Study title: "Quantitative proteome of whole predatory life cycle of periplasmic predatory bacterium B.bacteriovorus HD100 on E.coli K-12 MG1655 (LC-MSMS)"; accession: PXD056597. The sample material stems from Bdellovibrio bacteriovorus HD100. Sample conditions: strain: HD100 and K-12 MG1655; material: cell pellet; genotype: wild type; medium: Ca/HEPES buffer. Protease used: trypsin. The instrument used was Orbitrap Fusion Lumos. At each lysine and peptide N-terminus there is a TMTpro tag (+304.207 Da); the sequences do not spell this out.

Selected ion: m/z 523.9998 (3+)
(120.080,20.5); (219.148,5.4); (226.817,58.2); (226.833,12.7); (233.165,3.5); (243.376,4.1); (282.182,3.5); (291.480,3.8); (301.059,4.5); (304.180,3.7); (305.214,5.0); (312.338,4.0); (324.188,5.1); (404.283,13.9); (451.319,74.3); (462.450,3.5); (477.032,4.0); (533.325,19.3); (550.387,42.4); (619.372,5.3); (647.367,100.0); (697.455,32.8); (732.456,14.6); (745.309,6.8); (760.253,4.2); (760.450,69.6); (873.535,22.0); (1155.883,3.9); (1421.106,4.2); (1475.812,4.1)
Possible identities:
* VENLLFVK, confident
Mods: only the fixed ones
Calculated monoisotopic mass: 1568.9787 Da
Mass error: -0.7 ppm
Share of listed intensity explained: 75%
Backbone bonds with an ion: 7 of 7
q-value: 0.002
Taxon: Bdellovibrio bacteriovorus
Neutral mass: 1568.978 Da
Annotated peaks: 120.080 is immonium F, 305.214 is whole tag, 404.283 is b1, 451.319 is y1, 533.325 is b2, 550.387 is y2, 619.372 is a3, 647.367 is b3, 697.455 is y3, 732.456 is a4, 760.450 is b4, 873.535 is b5